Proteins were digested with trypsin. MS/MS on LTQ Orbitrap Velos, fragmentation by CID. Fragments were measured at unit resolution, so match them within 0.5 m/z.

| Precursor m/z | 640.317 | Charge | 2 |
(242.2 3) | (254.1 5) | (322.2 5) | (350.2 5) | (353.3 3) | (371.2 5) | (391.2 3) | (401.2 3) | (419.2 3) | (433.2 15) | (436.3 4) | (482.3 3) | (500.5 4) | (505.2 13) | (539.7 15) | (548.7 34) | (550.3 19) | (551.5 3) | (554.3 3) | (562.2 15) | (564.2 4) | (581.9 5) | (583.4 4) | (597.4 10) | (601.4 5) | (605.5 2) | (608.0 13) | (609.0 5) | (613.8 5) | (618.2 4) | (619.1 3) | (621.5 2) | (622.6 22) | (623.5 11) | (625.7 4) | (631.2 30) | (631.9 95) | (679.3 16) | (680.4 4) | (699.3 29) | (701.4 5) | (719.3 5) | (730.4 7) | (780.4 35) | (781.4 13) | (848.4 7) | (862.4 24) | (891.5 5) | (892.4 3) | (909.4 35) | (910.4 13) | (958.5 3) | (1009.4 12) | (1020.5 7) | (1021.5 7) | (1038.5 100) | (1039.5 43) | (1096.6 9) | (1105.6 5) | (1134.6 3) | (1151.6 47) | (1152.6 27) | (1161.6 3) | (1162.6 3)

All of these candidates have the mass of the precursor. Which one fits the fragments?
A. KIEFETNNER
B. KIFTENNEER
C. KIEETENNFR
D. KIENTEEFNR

(C)
A count of matched b and y ions gives 7 for A, 7 for B, 15 for C and 7 for D.

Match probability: 99%
Peak identities: 242.2 is b2, 322.2 is y2, 353.3 is b3-H2O, 371.2 is b3, 419.2 is y3-NH3, 436.3 is y3, 482.3 is b4-H2O, 550.3 is y4, 583.4 is b5-H2O, 601.4 is b5, 631.2 is precursor-H2O^2, 679.3 is y5, 680.4 is y5 M+1, 730.4 is b6, 780.4 is y6, 781.4 is y6 M+1, 891.5 is y7-H2O, 909.4 is y7, 910.4 is y7 M+1, 958.5 is b8, 1020.5 is y8-H2O, 1038.5 is y8, 1039.5 is y8 M+1, 1105.6 is b9, 1134.6 is y9-NH3, 1151.6 is y9, 1152.6 is y9 M+1